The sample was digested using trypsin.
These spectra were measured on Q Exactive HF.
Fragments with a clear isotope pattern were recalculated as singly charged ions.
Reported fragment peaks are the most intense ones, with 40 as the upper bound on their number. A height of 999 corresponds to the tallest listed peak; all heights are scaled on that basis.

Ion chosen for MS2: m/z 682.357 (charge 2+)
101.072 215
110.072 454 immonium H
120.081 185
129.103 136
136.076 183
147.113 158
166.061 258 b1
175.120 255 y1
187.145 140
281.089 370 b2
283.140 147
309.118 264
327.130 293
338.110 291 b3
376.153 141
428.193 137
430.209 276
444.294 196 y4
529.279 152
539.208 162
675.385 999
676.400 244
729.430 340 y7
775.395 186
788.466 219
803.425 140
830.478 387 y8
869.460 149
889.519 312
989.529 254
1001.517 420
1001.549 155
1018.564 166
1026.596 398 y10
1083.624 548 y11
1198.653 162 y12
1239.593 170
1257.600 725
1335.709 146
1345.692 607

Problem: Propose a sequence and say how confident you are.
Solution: (+27.99)-HDGPVTGEVVLGR [fairly confident]

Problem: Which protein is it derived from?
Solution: Uncharacterized protein (SMACR_00352, A0A8S8ZGE7), residues 137 to 149.

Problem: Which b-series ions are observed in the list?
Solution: b1, b2 and b3.

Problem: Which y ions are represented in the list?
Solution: y1, y4, y7, y8, y10, y11 and y12.